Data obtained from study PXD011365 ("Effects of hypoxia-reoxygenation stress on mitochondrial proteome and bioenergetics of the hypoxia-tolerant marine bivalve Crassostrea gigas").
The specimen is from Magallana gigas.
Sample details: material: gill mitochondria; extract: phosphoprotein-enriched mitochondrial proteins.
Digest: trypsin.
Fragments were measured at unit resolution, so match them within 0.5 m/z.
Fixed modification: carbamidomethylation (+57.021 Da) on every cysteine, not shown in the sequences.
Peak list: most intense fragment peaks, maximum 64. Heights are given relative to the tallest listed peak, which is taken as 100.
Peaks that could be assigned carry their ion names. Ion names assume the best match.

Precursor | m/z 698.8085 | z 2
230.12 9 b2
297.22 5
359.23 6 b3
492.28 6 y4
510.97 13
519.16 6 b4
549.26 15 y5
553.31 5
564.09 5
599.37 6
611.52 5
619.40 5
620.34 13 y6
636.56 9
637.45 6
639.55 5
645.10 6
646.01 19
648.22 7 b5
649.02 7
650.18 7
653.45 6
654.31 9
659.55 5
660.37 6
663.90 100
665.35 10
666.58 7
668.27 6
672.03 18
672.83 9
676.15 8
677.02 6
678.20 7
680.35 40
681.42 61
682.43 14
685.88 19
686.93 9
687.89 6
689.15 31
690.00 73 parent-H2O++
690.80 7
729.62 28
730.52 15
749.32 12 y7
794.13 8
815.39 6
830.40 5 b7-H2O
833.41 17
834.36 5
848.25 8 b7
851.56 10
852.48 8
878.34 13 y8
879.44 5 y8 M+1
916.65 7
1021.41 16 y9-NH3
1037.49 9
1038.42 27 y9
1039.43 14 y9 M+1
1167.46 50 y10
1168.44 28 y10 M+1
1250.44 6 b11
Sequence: TQECEEAGTMLK
Confidence: 99%
Modified residues: only the fixed ones | Formula: C55H93N15O23S2 | Theoretical neutral mass: 1395.6010 Da | Mass error: +1.0 ppm | Matched intensity: 35% | Protein match: BAR domain-containing protein (A0A8W8KF63) | Location: 155-166 | Precursor neutral mass: 1395.602 Da | Residues the ladder does not order: T1-Q2, T9-L11